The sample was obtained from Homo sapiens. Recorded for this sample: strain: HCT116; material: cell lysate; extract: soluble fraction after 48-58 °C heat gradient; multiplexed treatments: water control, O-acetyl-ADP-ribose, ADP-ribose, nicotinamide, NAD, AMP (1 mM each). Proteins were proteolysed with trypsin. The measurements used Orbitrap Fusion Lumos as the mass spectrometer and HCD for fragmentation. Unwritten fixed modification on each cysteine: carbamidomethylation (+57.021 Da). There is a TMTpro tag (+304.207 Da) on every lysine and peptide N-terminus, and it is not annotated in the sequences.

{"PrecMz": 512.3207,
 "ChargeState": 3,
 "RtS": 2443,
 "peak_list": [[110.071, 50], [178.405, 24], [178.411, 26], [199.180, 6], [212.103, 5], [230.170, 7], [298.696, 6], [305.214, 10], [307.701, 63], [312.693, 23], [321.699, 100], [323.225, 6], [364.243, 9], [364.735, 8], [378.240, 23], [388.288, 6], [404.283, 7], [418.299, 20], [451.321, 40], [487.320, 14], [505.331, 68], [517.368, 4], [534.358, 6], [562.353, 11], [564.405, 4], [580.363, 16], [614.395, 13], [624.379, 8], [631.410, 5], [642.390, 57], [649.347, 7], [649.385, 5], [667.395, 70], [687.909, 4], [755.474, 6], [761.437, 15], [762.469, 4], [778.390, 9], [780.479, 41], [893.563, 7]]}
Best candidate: LSHLLSEK
Chance of being right: 0.99
Competing matches: -
Theoretical neutral mass: 1533.9376 Da
Cleavages seen: 7 of 7
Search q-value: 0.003
Source protein: FAST kinase domain-containing protein 4 (TBRG4, Q969Z0)
Peak identities: 451.321 y1, 580.363 y2, 667.395 y3, 780.479 y4, 893.563 y5, 418.299 b1, 505.331 b2, 642.390 b3, 321.699 b3++, 755.474 b4, 378.240 b4++, 562.353 y2-H2O, 649.385 y3-H2O, 762.469 y4-H2O, 487.320 b2-H2O, 624.379 b3-H2O, 312.693 b3-H2O++, 614.395 a3, 110.071 imm H, 305.214 intact tag